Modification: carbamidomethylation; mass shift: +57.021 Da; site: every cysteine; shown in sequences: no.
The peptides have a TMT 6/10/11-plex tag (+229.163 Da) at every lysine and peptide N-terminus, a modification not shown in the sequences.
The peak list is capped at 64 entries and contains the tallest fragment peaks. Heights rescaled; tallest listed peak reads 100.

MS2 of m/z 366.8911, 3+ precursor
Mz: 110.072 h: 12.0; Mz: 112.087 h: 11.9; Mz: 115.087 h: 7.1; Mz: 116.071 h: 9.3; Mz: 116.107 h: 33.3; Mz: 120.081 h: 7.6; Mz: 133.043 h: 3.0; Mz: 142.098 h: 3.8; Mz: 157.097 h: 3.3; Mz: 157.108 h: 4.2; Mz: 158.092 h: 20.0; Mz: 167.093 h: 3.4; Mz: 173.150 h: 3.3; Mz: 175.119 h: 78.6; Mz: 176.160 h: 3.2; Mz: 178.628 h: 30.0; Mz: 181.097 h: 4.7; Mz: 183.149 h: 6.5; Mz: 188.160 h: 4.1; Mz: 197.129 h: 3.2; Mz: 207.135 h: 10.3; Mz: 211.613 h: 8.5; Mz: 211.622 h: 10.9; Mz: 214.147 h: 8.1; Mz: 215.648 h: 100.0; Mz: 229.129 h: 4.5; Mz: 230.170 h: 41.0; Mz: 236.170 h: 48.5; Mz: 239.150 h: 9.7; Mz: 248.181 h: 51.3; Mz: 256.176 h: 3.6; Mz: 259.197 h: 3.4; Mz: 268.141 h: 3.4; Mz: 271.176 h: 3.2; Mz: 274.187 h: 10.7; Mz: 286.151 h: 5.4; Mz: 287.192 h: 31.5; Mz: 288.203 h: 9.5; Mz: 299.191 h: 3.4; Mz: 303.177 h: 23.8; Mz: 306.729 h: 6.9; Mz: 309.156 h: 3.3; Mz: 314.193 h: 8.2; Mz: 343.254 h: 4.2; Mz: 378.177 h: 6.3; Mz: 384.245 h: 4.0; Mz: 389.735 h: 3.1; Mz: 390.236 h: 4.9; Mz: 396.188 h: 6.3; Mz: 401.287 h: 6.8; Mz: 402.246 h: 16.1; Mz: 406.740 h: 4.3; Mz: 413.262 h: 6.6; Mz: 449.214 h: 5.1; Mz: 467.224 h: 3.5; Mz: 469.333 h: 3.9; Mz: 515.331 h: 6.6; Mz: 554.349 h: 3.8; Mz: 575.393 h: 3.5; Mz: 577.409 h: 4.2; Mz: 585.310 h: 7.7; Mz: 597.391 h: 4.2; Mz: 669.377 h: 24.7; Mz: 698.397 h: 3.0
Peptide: GPLGDVRR (0.99)
Modifications: only the fixed ones
Formula: C44[13C]4H84N15[15N]O13
Monoisotopic mass: 1097.6508 Da
Mass error: +0.6 ppm
Share of listed intensity explained: 46%
Precursor neutral mass: 1097.651 Da
What each peak is: 175.119: y1+; 215.648: y3++; 406.740: y7++; 287.192: b1+; 384.245: b2+; 554.349: b4+; 669.377: b5+; 157.108: y1-H2O+; 158.092: y1-NH3+; 314.193: y2-NH3+; 413.262: y3-NH3+; 207.135: y3-NH3++; 585.310: y5-NH3+; 698.397: y6-NH3+; 259.197: a1+; 469.333: a3+; 112.087: Imm-R-NH3; 230.170: intact tag

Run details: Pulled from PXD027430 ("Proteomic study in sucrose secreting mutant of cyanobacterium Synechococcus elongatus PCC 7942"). The sample analysed here came from Synechococcus elongatus PCC 7942 = FACHB-805. Conditions of this sample: strain: PCC 7942. Digested with trypsin. Mass spectrometer used: Q Exactive HF.